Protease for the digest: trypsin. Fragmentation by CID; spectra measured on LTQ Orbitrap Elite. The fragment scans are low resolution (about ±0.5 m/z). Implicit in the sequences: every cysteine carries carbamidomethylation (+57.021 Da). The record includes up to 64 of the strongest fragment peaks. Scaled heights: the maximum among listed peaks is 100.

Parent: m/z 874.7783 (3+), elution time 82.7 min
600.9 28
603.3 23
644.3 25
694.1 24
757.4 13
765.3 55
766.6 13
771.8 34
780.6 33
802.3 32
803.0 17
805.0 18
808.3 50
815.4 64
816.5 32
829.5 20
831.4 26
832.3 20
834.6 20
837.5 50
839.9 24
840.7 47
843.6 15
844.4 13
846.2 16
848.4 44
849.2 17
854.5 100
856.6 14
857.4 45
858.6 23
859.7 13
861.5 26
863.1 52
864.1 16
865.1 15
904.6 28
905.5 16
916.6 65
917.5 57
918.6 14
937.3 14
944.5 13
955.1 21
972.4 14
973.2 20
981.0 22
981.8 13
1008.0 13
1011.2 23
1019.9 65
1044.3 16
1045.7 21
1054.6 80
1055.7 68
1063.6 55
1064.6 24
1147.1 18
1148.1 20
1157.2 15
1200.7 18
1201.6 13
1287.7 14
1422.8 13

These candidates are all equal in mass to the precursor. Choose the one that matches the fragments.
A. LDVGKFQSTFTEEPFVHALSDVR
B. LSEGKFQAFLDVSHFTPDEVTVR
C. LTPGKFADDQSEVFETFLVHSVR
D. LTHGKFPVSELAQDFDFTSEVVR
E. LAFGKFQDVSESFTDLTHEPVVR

The peptide is LSEGKFQAFLDVSHFTPDEVTVR (B).

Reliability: 99%
Peak annotations:
ion	m/z
y18++	1054.6
y8	916.6
y7	815.4
y20+++	765.3
y9	1063.6
y14++ or y21+++	808.3
y22+++	837.5
b14++	780.6
y7 isotope	816.5
b16++	904.6
y10++	600.9
b8	861.5
y11++ or b6-H2O	644.3
y9 isotope	1064.6
y12++	694.1
y5	603.3
y17++	981.0
y10	1200.7
y20++	1147.1
y11	1287.7
y10 isotope	1201.6
b13	1422.8